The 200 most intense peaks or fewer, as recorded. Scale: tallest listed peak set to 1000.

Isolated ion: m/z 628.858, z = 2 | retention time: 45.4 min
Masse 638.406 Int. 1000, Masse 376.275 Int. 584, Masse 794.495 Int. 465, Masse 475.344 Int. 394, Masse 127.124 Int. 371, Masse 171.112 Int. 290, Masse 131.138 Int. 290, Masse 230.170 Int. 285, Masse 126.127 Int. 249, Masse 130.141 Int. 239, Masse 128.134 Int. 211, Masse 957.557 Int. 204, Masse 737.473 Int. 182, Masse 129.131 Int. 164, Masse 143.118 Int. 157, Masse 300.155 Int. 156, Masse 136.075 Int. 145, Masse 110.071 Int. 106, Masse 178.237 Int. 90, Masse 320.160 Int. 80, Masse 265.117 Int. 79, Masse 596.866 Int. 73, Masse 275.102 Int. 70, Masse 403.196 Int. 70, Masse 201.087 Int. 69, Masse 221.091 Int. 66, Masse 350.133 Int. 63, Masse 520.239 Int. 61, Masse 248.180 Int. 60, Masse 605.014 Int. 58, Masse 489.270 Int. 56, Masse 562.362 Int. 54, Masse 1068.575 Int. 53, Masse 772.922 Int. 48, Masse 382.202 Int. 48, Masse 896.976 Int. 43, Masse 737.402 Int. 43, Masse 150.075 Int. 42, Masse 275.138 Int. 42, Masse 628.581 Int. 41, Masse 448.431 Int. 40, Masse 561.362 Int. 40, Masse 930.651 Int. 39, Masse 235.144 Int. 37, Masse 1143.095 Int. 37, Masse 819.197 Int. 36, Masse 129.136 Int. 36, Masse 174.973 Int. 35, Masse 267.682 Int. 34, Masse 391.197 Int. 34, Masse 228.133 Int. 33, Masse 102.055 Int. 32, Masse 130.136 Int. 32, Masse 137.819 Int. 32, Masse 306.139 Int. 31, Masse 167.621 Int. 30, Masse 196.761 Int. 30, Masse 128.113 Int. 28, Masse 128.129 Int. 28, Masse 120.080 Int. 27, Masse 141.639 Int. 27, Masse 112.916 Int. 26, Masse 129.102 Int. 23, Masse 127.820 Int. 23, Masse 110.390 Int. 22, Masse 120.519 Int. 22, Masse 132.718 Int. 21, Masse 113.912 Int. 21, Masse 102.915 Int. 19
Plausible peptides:
1. VAEYGVYVK[+229.1629] (almost certain, 99%)
PTMs: a TMT 6/10/11-plex tag on K9
Molecular formula: C57[13C]4H94N11[15N]O16
Calculated mass: 1255.7015 Da
Explained intensity: 76%
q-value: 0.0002
What each peak is: 638.406 [y3+], 376.275 [y1+], 794.495 [y5+], 475.344 [y2+], 127.124 [reporter ion], 171.112 [b2+], 131.138 [reporter ion], 230.170 [intact tag], 126.127 [reporter ion], 130.141 [reporter ion], 128.134 [reporter ion], 957.557 [y6+], 737.473 [y4+], 129.131 [reporter ion], 143.118 [a2+], 300.155 [b3+], 136.075 [Y immonium], 320.160 [internal YGV], 201.087 [internal AE], 221.091 [internal YG], 350.133 [internal EYG], 520.239 [b5+], 129.136 [reporter ion], 102.055 [E immonium], 130.136 [reporter ion], 128.129 [reporter ion]

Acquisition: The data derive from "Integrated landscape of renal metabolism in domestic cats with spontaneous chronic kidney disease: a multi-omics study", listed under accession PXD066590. The biological source of the sample is Felis catus. Proteins were subjected to digestion with trypsin. Data acquired on Orbitrap Fusion Lumos.